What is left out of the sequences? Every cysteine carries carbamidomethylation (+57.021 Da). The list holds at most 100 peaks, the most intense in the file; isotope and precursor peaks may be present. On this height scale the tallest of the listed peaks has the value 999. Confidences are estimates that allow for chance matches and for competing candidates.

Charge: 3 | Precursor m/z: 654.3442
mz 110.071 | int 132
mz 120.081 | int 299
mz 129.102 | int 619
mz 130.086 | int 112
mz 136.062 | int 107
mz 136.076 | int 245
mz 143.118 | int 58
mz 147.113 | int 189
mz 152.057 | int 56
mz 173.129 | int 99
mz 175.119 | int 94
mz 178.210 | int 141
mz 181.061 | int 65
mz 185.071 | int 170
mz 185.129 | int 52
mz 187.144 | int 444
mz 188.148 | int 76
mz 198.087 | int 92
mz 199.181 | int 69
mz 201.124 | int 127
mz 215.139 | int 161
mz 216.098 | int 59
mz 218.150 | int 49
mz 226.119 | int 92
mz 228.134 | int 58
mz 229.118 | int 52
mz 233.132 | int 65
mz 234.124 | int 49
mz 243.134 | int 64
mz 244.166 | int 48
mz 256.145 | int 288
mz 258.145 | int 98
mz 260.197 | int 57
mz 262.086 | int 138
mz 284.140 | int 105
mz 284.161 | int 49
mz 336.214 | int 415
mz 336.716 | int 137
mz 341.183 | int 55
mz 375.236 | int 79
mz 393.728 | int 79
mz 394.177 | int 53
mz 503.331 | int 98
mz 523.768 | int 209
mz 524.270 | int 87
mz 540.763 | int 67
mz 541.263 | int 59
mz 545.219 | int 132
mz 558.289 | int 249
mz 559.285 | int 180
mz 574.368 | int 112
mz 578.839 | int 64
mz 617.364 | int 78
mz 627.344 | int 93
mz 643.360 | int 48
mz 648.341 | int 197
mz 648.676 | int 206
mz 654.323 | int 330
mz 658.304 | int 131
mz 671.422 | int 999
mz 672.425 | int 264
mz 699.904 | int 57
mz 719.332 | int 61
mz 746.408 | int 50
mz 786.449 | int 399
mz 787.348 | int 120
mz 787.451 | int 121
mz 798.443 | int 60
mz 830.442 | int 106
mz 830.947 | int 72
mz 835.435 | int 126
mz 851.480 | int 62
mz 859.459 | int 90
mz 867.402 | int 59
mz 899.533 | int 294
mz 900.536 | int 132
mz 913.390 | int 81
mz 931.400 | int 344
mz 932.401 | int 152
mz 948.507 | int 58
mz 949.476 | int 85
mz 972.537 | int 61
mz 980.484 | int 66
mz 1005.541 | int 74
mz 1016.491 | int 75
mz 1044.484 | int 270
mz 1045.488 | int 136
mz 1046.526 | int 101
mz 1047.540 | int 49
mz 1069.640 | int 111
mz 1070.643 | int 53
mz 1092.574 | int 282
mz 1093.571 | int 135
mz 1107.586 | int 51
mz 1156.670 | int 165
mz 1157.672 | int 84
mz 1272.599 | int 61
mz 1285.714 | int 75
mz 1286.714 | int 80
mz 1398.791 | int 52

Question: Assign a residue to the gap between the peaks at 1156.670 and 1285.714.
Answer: The gap is 129.044, which matches glutamate (E), residue mass 129.043.

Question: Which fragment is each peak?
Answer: y1 +R = 175.119; y3 +VT = 375.236; y4 +K = 503.331; y5 +A = 574.368; y6 +P = 671.422; y6²⁺ = 336.214; y7 +D = 786.449; y7²⁺ = 393.728; y8 +I = 899.533; y10 +GI = 1069.640; y11 +S = 1156.670; y11²⁺ = 578.839; y12 +E = 1285.714; y12²⁺ = 643.360; y13 +I = 1398.791; y13²⁺ = 699.904; y15²⁺ +NM(ox) = 830.442; y15-CH4SO²⁺ = 798.443; b2-H2O = 284.140; b4-H2O = 545.219; b5-H2O = 658.304; b6-H2O = 787.348; b8-H2O = 931.400; b9-H2O = 1044.484; b11-H2O = 1272.599; p-H2O³⁺ = 648.341; internal SGI = 258.145; y6²⁺+i = 336.716; p-H2O³⁺+i = 648.676; y6+i = 672.425; y7+i = 787.451; y15²⁺+i = 830.947; y8+i = 900.536; b8-H2O+i = 932.401; b9-H2O+i = 1045.488; y10+i = 1070.643; y11+i = 1157.672; y12+i = 1286.714

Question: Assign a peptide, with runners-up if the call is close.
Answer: W(ox)VNM(ox)IESGIIDPAKVTR, probability 99%

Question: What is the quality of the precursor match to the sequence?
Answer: Calculated m/z: 654.3435; error: +1.0 ppm.

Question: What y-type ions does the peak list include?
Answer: y1, y3, y4, y5, y6, y7, y8, y10, y11, y12, y13 and y15.